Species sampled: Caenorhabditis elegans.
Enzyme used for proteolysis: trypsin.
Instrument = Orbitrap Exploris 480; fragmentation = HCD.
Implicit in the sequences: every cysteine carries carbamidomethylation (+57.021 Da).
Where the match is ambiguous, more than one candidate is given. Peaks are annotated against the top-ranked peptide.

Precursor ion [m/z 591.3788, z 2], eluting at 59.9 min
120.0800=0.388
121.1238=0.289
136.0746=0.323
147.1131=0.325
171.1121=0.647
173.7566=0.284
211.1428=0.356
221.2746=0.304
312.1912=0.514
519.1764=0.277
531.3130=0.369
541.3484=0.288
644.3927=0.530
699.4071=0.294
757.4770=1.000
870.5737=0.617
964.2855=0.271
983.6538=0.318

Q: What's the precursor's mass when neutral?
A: 1180.743 Da = 2 × (m/z − 1.00728).

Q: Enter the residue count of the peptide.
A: Peptide length = 11 residues.

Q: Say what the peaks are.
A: 147.1131: y1 +K | 531.3130: y5 | 644.3927: y6 +L | 757.4770: y7 +L | 870.5737: y8 +I | 983.6538: y9 +L | 312.1912: b3 +TPL | 171.1121: a2 | 211.1428: PL internal

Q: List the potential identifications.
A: TPLILLIEAAK, 99%

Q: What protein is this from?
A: Alpha-catenin-like protein hmp-1 (hmp-1, P90947), residues 393 to 403.

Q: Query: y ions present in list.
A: y1, y5, y6, y7, y8 and y9.